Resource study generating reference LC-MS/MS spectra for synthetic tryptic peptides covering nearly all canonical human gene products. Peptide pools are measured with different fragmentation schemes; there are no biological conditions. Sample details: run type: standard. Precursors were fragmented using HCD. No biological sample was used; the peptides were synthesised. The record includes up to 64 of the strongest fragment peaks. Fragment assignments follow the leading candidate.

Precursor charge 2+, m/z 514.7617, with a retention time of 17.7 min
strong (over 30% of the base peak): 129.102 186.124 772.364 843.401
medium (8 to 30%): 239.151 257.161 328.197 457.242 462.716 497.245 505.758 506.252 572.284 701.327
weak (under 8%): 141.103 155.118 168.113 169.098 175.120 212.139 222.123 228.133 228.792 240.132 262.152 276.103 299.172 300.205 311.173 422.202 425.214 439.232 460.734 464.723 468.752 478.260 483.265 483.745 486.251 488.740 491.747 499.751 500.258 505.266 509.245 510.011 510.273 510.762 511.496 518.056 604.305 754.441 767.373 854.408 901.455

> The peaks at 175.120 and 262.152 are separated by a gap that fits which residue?
The distance between the peaks is 87.032, which fits the residue mass of serine (S), 87.032.

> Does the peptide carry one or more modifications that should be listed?
No, there is none to report.

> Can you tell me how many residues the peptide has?
Peptide length = 9 residues.

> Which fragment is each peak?
* 168.11 = b2-H2O
* 169.10 = b2-NH3
* 175.12 = y1
* 186.12 = b2
* 239.15 = b3-H2O
* 240.13 = b3-NH3
* 257.16 = b3
* 262.15 = y2
* 300.21 = a4
* 311.17 = b4-NH3
* 328.20 = b4
* 422.20 = y7++
* 425.21 = y3
* 439.23 = b5-H2O
* 457.24 = b5
* 486.25 = y8++
* 505.76 = p-H2O++
* 506.25 = p-NH3++
* 572.28 = y4
* 604.31 = b6
* 701.33 = y5
* 767.37 = b7
* 772.36 = y6
* 843.40 = y7
* 854.41 = b8

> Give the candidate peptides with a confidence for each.
GKAAEFYSR
Posterior probability: 99%
Alternative assignments: none

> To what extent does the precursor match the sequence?
The computed m/z is 514.7616; the error is therefore +0.1 ppm.